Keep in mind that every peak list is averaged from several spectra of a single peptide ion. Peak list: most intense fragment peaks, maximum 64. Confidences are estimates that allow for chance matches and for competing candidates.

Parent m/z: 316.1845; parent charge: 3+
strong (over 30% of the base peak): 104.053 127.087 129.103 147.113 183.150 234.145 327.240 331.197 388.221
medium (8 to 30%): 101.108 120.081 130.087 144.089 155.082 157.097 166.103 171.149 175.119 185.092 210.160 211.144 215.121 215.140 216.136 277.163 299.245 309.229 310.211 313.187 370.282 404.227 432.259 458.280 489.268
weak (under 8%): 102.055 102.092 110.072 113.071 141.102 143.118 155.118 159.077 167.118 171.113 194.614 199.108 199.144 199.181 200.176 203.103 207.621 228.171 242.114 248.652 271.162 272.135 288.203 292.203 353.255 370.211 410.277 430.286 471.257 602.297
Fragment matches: y(1) = 147.113, y(2) = 234.145, y(3) = 331.197, y(3) 2+ = 166.103, y(4) = 388.221, y(4) 2+ = 194.614, y(5) = 489.268, b(2) = 228.171, b(3) = 327.240, b(4) = 458.280, y(1)-H2O = 129.103, y(1)-NH3 = 130.087, y(2)-H2O = 216.136, y(3)-H2O = 313.187, y(3)-H2O 2+ = 157.097, y(4)-H2O = 370.211, y(5)-H2O = 471.257, y(6)-H2O = 602.297, b(2)-H2O = 210.160, b(2)-NH3 = 211.144, b(3)-H2O = 309.229, b(3)-NH3 = 310.211, b(3)-H2O 2+ = 155.118, b(5)-H2O 2+ = 271.162, a(1) = 101.108, a(2) = 200.176, a(3) = 299.245, a(4) = 430.286, internal-GP-CO = 127.087, internal-GP = 155.082, internal-TG = 159.077, internal-VV-CO = 171.149, internal-PS = 185.092, internal-VV = 199.144, internal-GPS = 242.114, imm(M) = 104.053
Proposed peptide: KVVMTGPSK (secure)
Modified residues: none
Molecular formula: C41H75N11O12S
Cleavages seen: 7 of 8
Source protein: Glyceraldehyde-3-phosphate dehydrogenase A (gapA, P0A9B2)
Position in protein: 116-124

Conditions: organism=Escherichia coli. Fragmentation | HCD.